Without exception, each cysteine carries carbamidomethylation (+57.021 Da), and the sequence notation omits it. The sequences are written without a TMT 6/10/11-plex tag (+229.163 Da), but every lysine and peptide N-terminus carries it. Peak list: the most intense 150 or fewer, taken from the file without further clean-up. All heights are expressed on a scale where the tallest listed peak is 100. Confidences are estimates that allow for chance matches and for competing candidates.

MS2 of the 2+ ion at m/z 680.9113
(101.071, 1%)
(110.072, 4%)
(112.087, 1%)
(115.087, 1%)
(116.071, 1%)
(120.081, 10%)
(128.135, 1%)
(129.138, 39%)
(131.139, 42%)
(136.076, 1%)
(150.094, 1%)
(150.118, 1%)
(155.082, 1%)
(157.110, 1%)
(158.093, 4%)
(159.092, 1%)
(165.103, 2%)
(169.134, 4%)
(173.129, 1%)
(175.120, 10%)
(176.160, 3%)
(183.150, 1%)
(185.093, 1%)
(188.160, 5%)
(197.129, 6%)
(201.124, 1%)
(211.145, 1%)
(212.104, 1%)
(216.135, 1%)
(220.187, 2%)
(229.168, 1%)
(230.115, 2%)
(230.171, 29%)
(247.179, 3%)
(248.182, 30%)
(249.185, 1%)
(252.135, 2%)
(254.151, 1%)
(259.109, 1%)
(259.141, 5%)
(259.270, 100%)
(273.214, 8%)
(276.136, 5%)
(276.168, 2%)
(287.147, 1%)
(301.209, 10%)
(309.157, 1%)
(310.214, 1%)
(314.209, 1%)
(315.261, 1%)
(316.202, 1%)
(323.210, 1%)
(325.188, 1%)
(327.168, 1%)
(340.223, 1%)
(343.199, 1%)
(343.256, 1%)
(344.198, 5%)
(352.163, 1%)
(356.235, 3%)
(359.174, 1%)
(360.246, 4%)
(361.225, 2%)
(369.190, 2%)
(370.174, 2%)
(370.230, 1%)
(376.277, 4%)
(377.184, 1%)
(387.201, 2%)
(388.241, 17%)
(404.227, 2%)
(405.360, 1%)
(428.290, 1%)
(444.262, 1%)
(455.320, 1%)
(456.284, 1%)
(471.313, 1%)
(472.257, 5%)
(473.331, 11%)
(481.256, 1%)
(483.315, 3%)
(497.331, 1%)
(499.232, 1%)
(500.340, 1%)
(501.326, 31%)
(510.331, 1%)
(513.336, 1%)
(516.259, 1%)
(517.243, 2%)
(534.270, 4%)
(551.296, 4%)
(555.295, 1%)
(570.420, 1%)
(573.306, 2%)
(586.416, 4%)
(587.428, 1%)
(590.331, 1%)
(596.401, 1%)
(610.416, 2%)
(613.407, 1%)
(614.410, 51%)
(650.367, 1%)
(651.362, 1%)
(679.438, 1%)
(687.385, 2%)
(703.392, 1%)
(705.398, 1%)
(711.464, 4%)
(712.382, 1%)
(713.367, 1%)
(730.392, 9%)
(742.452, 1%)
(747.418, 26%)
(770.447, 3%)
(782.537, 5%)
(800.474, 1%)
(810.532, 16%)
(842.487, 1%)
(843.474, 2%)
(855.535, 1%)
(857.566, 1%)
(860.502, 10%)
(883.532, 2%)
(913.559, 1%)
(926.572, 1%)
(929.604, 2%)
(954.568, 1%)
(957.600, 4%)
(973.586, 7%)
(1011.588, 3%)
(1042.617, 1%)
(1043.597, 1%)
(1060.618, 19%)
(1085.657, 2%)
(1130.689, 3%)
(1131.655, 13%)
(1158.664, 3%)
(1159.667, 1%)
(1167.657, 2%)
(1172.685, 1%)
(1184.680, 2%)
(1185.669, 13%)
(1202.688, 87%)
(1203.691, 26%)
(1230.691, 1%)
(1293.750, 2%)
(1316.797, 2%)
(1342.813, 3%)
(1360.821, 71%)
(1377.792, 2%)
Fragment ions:
y1 +R	175.120
y2 +T	276.168
y3 +Q	404.227
y4 +F	551.296
y5 +V	650.367
y6 +P	747.418
y7 +L	860.502
y8 +L	973.586
y9 +S	1060.618
b1 +A	301.209
b2 +S	388.241
b3 +L	501.326
b4 +L	614.410
b5 +P	711.464
b6 +V	810.532
b7 +F	957.600
b8 +Q	1085.657
y1-H2O	157.110
y1-NH3	158.093
y2-NH3	259.141
y3-NH3	387.201
y4-NH3	534.270
y6-NH3	730.392
y7-H2O	842.487
y7-NH3	843.474
y9-H2O	1042.617
y9-NH3	1043.597
b2-H2O	370.230
b3-H2O	483.315
b4-H2O	596.401
a1	273.214
a2	360.246
a3	473.331
a4	586.416
a6	782.537
a7	929.604
p	1360.821
int(LPV)	310.214
int(SLL)	314.209
int(PVF)	344.198
int(FQT-H2O)	359.174
int(FQT)	377.184
int(PVFQ)	472.257
int(PVFQT)	573.306
immonium Q	101.071
immonium R-NH3	112.087
immonium F	120.081
cleaved tag	230.171
tag reporter	128.135
tag reporter	129.138
tag reporter	131.139
Putative peptide: ASLLPVFQTR
Confidence: 99%
Formula: C60[13C]4H106N15[15N]O16; Calculated monoisotopic mass: 1359.8077 Da; Matched intensity: 54%; From protein: Uncharacterized protein YpoC (ypoC, P39789); Location: 68-77; Protein's organism: Bacillus subtilis; Stretches of unproven order: none

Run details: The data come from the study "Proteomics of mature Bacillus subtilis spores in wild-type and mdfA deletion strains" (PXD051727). The sample originates from Bacillus subtilis PY79. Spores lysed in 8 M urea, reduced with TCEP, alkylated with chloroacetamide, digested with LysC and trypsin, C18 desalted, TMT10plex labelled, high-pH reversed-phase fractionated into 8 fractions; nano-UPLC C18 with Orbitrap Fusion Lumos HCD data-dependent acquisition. The proteins underwent trypsin digestion.